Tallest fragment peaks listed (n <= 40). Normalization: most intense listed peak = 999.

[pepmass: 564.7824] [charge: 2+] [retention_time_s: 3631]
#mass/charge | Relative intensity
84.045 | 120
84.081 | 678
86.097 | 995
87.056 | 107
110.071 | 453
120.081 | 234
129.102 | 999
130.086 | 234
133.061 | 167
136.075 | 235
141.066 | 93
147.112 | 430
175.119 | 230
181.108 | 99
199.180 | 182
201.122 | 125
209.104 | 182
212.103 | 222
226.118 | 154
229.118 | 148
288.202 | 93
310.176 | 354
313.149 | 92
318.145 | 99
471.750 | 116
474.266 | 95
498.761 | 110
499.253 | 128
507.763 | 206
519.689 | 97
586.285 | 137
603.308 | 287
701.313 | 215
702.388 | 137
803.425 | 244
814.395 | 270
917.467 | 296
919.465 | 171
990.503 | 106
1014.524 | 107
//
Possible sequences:
* ADKLDFEYK 99%
Modifications: none
Elemental formula: C52H77N11O17
Calculated monoisotopic mass: 1127.5499 Da
Share of listed intensity explained: 53%
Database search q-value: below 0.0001
Protein: Protein Hook homolog 3 (Hook3, Q8BUK6)
Protein positions: 389-397
Organism: Mus musculus
Peak annotations: 84.045: imm E-H2O, 84.081: imm K-NH3, 86.097: imm L/I, 120.081: imm F, 129.102: y(1)-H2O, 130.086: y(1)-NH3, 136.075: imm Y, 147.112: y(1), 310.176: y(2), 471.750: y(7)²⁺, 586.285: y(4), 701.313: y(5), 814.395: y(6)
Likely interfering peptide: IPNTVEEAVR/2 at m/z 564.31, with 175.119: y(1), 474.266: y(4), 603.308: y(5), 803.425: y(7), 917.467: y(8), 1014.524: y(9)

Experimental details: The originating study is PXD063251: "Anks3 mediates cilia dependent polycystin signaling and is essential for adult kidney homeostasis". This one is from Mus musculus. Sample conditions: strain: Pkd1 flox/flox; Pax8rtTA; TetOCre; material: primary kidney cell culture; extract: anti-Anks3 immunoprecipitate, 75 kDa gel band. Cleaved with trypsin. These spectra were measured on Q Exactive Plus.